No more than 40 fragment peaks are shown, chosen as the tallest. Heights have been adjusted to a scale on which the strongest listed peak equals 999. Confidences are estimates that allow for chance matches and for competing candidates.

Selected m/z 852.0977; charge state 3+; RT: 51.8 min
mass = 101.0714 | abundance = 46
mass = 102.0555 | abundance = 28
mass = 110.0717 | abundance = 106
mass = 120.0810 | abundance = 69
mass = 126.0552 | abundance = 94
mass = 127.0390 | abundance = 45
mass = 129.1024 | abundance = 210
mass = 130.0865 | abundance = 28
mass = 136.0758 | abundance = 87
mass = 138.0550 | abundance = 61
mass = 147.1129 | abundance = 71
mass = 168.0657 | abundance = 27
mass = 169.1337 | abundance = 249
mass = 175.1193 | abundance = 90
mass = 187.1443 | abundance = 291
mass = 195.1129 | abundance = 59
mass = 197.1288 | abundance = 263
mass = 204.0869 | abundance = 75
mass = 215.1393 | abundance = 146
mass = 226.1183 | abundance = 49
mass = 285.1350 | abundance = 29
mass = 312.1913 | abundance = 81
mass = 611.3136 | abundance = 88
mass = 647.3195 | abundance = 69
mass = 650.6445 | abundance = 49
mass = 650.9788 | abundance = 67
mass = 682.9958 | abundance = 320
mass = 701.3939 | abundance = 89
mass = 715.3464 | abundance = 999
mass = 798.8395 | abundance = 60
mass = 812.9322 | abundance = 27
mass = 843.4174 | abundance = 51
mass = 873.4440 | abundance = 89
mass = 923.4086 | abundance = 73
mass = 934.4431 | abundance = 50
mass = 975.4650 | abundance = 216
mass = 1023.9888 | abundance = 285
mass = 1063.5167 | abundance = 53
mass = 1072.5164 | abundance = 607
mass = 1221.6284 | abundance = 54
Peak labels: 102.06: E immonium | 136.08: Y immonium | 175.12: y1 | 187.14: a2 | 195.11: int. PP | 197.13: b2-H2O | 215.14: b2 | 312.19: b3 | 611.31: y11++ | 701.39: y6 | 873.44: y8 | 975.47: y19++ | 1023.99: y20++ | 1063.52: y21-H2O++ | 1072.52: y21++ | 1221.63: y11
Interpretation: TIPVPPPSGEGVSN[Deamidated]GYKGDTTPNLR - probable, 90%
Modifications: deamidation on N14; Calculated monoisotopic mass: 2553.2711 Da; Error: +0.1 ppm; Explained intensity: 46%; Bond coverage: 9 of 24; From protein: Ankyrin-3 (ANK3, Q12955); Taxon: Homo sapiens; Measured neutral mass: 2553.271 Da; Residues whose order the peaks leave open: T1-I2, P7-N14, G15-K17, G18-D19, T20-L24

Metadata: The sample analysed here came from Homo sapiens. Experimental condition: material: kidney tissue; method: LC-MS/MS, Q Exactive HF. Spectra were acquired by HCD fragmentation.